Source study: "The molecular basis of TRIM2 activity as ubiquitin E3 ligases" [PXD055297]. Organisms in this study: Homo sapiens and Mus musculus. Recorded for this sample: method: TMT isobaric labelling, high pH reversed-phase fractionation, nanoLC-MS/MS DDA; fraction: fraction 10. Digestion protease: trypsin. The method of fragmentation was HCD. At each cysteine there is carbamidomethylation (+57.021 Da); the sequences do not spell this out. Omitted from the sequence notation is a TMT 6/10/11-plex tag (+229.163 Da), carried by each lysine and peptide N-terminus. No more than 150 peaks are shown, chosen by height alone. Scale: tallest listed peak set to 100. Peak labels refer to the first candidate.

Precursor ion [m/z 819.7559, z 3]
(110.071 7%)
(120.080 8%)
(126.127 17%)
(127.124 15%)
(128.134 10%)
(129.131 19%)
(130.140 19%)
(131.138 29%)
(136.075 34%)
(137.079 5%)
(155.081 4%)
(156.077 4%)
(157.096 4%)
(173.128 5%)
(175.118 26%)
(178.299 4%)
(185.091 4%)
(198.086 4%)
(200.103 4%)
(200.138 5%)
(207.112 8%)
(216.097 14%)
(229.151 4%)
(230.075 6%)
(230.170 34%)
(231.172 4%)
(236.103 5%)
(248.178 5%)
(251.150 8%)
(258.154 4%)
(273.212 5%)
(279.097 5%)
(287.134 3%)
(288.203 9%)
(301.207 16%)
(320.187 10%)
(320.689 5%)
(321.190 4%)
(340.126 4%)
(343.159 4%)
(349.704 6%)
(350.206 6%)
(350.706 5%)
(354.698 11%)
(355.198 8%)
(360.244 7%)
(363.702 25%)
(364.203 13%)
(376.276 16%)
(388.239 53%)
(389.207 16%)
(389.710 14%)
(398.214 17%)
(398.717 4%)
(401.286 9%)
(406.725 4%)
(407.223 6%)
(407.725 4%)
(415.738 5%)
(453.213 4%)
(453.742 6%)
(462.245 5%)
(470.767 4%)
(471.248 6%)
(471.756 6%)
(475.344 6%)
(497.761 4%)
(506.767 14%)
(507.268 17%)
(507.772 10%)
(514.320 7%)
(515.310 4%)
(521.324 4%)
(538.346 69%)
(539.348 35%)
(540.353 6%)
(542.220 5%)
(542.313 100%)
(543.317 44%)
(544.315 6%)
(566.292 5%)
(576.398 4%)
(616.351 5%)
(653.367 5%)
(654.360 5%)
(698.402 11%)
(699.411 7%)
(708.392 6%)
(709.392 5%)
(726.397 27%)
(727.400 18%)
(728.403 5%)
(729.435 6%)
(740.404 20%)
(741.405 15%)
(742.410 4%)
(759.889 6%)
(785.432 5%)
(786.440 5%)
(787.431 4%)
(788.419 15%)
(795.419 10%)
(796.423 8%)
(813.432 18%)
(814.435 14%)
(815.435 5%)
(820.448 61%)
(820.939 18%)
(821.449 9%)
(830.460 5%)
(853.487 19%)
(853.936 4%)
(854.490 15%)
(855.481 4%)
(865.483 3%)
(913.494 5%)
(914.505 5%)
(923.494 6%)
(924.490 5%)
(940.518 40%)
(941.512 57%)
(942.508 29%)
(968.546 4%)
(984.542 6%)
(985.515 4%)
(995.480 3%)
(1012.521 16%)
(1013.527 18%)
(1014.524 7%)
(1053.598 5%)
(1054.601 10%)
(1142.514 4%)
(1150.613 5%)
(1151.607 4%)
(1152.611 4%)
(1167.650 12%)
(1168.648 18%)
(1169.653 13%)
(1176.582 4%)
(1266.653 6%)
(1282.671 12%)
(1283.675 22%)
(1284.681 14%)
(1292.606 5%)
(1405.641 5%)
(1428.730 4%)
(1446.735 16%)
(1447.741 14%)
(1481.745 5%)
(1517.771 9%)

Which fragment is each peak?
y1+ 175.118 | y2+ 288.203 | y3+ 401.286 | y4+ 538.346 | y5+ 653.367 | y6+ 740.404 | y7+ 853.487 | y8+ 940.518 | y8++ 470.767 | y9+ 1053.598 | y10+ 1167.650 | y11+ 1282.671 | b1+ 301.207 | b2+ 388.239 | b4+ 542.313 | b6+ 726.397 | b7+ 813.432 | b9+ 1012.521 | y4-NH3+ 521.324 | y8-NH3++ 462.245 | y10-NH3+ 1150.613 | b6-H2O+ 708.392 | b7-H2O+ 795.419 | a1+ 273.212 | a2+ 360.244 | a4+ 514.320 | a6+ 698.402 | a7+ 785.432 | int PG 155.081 | int SP-CO 157.096 | int SP 185.091 | int SQ-H2O 198.086 | int QA 200.103 | int SQ 216.097 | int DN 230.075 | int HL 251.150 | int YD 279.097 | int SQA 287.134 | int SDH 340.126 | int DNL 343.159 | H immonium 110.071 | Y immonium 136.075 | whole tag 230.170 | reporter ion 126.127 | reporter ion 127.124 | reporter ion 128.134 | reporter ion 129.131 | reporter ion 130.140 | reporter ion 131.138 | Y immonium 13C 137.079 | whole tag 13C 231.172 | y4+ 13C 539.348 | y4+ 13C2 540.353 | b4+ 13C 543.317 | b4+ 13C2 544.315 | a6+ 13C 699.411 | b6-H2O+ 13C 709.392 | b6+ 13C 727.400 | b6+ 13C2 728.403 | y6+ 13C 741.405 | y6+ 13C2 742.410 | a7+ 13C 786.440 | b7-H2O+ 13C 796.423 | b7+ 13C 814.435 | b7+ 13C2 815.435 | y7+ 13C 854.490 | b9+ 13C 1013.527 | b9+ 13C2 1014.524 | y10-NH3+ 13C 1151.607 | y10-NH3+ 13C2 1152.611

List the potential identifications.
ASPGPSSQAYDNLSLSDHLLR
Confidence in the match: very high

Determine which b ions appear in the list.
b1, b2, b4, b6, b7 and b9.